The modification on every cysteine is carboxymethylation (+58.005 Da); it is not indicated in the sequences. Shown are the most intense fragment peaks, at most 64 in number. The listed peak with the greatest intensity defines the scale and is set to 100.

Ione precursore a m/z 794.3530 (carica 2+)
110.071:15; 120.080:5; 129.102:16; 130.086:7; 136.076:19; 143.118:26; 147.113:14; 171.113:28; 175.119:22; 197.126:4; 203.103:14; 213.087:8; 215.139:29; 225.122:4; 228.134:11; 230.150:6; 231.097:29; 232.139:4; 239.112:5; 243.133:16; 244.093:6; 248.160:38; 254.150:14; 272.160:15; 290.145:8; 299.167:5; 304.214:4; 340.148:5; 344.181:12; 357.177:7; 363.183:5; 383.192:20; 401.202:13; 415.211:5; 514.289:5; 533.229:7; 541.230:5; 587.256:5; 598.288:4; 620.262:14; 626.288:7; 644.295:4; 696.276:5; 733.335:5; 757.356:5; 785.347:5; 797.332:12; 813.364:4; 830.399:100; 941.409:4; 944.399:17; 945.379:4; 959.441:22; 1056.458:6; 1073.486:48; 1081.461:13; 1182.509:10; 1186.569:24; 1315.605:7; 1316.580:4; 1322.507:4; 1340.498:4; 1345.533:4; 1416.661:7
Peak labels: 147.113 y1 +K, 248.160 y2 +T, 363.183 y3 +D, 696.276 y6 +CAT, 797.332 y7 +T, 944.399 y8 +F, 1081.461 y9 +H, 541.230 y9++, 1182.509 y10 +T, 243.133 b2 +EI, 644.295 b5 +YTH, 129.102 y1-H2O, 130.086 y1-NH3, 230.150 y2-H2O, 225.122 b2-H2O, 626.288 b5-H2O, 215.139 a2, 785.347 prec-H2O++, 110.071 imm. H, 120.080 imm. F, 136.076 imm. Y
Assignment: EIYTHFTCATDTK
Posterior probability: 99%
Error: -0.5 ppm
Intensity explained: 31%
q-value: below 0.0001
Observed mass: 1586.691 Da
Another precursor seems to contribute: AVTELNEPLSNEDR [z=2] - 171.113 b2, 175.119 y1, 272.160 b3, 290.145 y2, 401.202 b4, 514.289 b5, 533.229 y4, 620.262 y5, 830.399 y7, 959.441 y8, 1073.486 y9, 1186.569 y10, 1315.605 y11, 1416.661 y12

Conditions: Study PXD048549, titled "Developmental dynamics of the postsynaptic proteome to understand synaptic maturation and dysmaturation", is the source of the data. The study's record names Callithrix jacchus and Mus musculus. Conditions of this sample: health: normal; time: adult; extract: postsynaptic density fraction. Proteolysis: trypsin. Fragment spectra were generated by HCD and measured on Q Exactive HF-X.